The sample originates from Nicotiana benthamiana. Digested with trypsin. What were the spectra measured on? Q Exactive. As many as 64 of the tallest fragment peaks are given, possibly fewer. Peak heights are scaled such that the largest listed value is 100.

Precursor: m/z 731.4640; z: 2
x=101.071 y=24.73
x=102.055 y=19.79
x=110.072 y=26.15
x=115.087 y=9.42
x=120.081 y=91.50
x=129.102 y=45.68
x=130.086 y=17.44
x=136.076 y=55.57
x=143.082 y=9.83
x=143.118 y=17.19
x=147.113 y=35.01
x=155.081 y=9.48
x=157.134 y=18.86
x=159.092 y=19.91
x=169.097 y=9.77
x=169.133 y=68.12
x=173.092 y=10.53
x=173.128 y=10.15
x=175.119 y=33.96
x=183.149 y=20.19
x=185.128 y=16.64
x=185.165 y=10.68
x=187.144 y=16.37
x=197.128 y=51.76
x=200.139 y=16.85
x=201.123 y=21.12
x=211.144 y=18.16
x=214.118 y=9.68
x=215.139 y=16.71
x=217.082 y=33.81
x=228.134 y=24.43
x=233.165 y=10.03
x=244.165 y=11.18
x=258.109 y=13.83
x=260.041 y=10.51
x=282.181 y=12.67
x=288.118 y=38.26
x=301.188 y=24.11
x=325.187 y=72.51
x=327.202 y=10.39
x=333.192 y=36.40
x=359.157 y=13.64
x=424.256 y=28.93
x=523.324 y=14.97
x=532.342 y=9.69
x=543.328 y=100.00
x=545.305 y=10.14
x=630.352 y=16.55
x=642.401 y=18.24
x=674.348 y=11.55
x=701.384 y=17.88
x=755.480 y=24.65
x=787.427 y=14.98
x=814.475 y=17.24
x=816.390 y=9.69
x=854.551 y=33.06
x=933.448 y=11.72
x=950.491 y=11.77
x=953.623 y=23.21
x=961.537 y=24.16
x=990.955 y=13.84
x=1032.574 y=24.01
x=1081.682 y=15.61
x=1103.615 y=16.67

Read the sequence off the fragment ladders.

Precursor m/z = 731.4640, charge = 2+, neutral mass = 1460.913 Da.

From the C-terminus, the y series, with water plus one proton (19.018) as its origin:
y1 147.113: +128.095 = K
y2 333.192: +186.079 = W
y4 543.328: +210.136 = perhaps L/I + P (order unknown)
y5 642.401: +99.073 = V
y6 755.480: +113.079 = L/I
y7 854.551: +99.071 = V
y8 953.623: +99.072 = V
y9 1081.682: +128.059 = Q
From the final y ion to the full peptide (MH+): 380.24 = an unresolved gap

b series (read from the N-terminus; start 1.007, a proton):
b2 185.128: +184.121 = perhaps A + L/I (order unknown)
b3 282.181: +97.053 = P

The complement of y 1081.682 lies 99.07 from b 282.181: V

What the steps support is {184.121}PVQVVLV{210.136}WK; they leave the rest open. Read L as L or I.

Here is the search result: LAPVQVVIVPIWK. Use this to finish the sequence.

LA accounts for the 184.121 gap (calc. 184.121).
PI accounts for the 210.136 gap (calc. 210.137).
Its calculated mass is 1460.912 Da, and the precursor gives 1460.913.

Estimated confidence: confident
Annotation: 543.328 (y4), 325.187 (internal-PVQ), 129.102 (y1-H2O), 333.192 (y2), 147.113 (y1), 854.551 (y7), 424.256 (internal-PVQV), 101.071 (imm(Q)), 755.480 (y6), 953.623 (y8), 159.092 (imm(W)), 157.134 (a2), 642.401 (y5), 130.086 (y1-NH3), 185.128 (b2), 1081.682 (y9), 523.324 (internal-PVQVV), 282.181 (b3), 327.202 (internal-VQV)